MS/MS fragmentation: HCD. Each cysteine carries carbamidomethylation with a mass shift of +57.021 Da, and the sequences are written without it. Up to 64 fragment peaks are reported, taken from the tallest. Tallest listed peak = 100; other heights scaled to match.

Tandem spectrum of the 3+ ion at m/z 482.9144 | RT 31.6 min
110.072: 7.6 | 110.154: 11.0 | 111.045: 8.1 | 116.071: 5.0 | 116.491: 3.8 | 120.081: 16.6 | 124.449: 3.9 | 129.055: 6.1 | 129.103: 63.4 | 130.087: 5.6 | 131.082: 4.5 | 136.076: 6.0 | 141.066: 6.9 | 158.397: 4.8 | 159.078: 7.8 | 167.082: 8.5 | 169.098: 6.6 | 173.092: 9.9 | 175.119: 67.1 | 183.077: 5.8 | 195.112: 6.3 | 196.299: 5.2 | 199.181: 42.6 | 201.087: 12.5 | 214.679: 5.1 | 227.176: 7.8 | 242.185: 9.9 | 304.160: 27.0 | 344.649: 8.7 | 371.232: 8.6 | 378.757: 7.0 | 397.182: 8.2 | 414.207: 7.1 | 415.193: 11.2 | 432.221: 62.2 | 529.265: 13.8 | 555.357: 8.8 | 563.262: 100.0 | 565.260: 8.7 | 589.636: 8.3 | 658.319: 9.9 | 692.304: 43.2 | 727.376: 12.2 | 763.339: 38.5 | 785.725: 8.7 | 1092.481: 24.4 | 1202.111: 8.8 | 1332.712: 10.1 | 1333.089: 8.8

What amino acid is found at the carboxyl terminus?
The residue is arginine (R).

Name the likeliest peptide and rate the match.
1. ILKEAEAEMQER | near certain, 99%

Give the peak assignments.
{"175.119": "y1", "304.160": "y2", "432.221": "y3", "563.262": "y4", "692.304": "y5", "763.339": "y6", "227.176": "b2", "414.207": "y3-H2O", "415.193": "y3-NH3", "658.319": "y11-H2O²⁺", "199.181": "a2", "173.092": "EA-CO internal", "183.077": "EA-H2O internal", "201.087": "EA internal", "242.185": "LK internal", "371.232": "LKE internal"}